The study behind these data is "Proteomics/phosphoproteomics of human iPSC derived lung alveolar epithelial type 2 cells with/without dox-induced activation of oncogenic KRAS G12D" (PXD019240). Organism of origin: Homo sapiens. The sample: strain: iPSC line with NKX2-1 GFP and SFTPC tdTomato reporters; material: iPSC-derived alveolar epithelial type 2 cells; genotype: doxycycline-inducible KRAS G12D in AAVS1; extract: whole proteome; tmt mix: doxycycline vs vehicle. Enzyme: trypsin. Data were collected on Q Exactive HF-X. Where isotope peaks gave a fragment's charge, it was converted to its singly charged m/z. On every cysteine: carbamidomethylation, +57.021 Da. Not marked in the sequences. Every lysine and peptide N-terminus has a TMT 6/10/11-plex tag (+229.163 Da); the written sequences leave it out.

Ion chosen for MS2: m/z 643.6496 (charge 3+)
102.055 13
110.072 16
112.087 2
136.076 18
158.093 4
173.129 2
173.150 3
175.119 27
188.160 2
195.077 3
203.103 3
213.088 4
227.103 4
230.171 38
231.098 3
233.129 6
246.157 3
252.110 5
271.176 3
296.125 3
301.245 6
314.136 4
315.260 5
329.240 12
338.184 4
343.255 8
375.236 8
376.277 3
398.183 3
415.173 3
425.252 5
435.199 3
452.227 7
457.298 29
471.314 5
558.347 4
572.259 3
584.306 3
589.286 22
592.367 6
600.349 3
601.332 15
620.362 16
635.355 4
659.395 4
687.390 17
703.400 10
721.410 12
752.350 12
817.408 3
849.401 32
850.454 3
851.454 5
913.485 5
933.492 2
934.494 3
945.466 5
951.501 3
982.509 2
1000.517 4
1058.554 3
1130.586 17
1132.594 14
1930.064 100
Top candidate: VQYTETEPYHNYR [secure, 99%]
Modifications: only the fixed ones
Molecular formula: C84[13C]4H126N21[15N]O27
Intensity explained: 55%
Bonds covered: 12 of 12
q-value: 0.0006
Protein match: Zinc finger CCCH domain-containing protein 18 (ZC3H18, Q86VM9)
Residues: 390-402
Organism: Homo sapiens
Neutral mass: 1927.927 Da
Residues whose order the peaks leave open: none
Identified fragments: 230.171 is cleaved tag, 849.401 is y6, 457.298 is b2, 175.119 is y1, 589.286 is y4, 136.076 is Imm-Y, 110.072 is Imm-H, 620.362 is b3, 102.055 is Imm-E, 752.350 is y5, 329.240 is b1, 721.410 is b4, 703.400 is b4-H2O, 452.227 is y3, 301.245 is a1, 592.367 is a3, 252.110 is internal HN, 213.088 is internal TE-H2O, 158.093 is y1-NH3, 338.184 is y2, 227.103 is internal EP, 231.098 is internal TE, 951.501 is b6, 850.454 is b5, 398.183 is internal PYH, 572.259 is y4-NH3, 203.103 is internal TE-CO, 435.199 is y3-NH3, 934.494 is b6-H2O 13C, 415.173 is internal YHN, 112.087 is Imm-R-NH3, 933.492 is b6-H2O